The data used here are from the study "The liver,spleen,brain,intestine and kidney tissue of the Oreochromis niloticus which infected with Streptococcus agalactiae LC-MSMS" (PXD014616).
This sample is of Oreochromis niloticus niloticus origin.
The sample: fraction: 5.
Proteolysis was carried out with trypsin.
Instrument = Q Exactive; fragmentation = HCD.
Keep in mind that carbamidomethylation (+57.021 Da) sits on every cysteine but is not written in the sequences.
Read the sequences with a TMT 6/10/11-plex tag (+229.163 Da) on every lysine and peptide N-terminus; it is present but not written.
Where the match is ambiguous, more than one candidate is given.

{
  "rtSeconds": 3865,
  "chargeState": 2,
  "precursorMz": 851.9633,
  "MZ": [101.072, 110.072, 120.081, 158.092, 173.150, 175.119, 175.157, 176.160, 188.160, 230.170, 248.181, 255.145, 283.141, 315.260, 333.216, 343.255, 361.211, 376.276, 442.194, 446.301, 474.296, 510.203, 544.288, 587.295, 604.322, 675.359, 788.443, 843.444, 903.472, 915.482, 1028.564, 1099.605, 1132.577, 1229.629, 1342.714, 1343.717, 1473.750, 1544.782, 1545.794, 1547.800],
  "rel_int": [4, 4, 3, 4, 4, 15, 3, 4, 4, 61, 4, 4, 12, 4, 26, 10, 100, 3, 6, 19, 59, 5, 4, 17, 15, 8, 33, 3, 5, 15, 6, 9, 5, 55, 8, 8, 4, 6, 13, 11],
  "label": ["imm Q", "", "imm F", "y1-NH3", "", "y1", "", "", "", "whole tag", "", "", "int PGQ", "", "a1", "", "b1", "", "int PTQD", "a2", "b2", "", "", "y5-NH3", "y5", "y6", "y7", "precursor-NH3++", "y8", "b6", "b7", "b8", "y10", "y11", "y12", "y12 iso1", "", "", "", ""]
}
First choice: MIPTQDLAPGQFR
Conf.: 0.99
Modifications: only the fixed ones; Molecular formula: C73[13C]4H124N19[15N]O21S; Mass error: +2.7 ppm; Explained intensity: 85%; Cleavages seen: 8 of 12; Residues whose order the peaks leave open: T4-Q5, P9-F12